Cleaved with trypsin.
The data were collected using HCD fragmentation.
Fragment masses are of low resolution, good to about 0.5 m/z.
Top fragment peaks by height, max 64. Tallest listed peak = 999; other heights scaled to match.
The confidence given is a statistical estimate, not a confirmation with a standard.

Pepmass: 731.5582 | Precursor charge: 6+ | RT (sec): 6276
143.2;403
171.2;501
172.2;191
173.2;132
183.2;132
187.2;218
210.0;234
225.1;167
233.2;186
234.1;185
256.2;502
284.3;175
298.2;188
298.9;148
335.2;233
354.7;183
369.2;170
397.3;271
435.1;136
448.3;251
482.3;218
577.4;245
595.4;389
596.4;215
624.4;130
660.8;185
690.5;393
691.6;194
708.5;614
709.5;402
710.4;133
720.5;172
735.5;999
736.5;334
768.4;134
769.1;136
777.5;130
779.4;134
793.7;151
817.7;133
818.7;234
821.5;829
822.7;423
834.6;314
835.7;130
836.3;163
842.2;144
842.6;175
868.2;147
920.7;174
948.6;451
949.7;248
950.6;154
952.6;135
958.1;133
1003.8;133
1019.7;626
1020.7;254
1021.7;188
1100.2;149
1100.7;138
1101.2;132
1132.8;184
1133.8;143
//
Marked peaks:
335.2 y3 +TSK
448.3 y4 +L
735.5 y7 +STV
834.6 y8 +V
948.6 y9 +N
1019.7 y10 +A
1132.8 y11 +L
818.7 y15 2+
171.2 b1 +(cam)-L
284.3 b2 +L
595.4 b5 +SHS
298.2 b5 2+
708.5 b6 +L
354.7 b6 2+
821.5 b7 +L
920.7 b8 +V
577.4 b5-H2O
690.5 b6-H2O
1003.8 b9-H2O
143.2 a1
256.2 a2
691.6 b6-H2O M+1
736.5 y7 M+1
822.7 b7 M+1
835.7 y8 M+1
949.7 y9 M+1
1020.7 y10 M+1
1133.8 y11 M+1
Peptide candidates:
1. (cam)-LLSHSLLVTLAC(cam)HHPSDFTPAVHASLDKFLANVSTVLTSK - 0.40
2. anything else - 0.60
Neutral mass: 4383.306 Da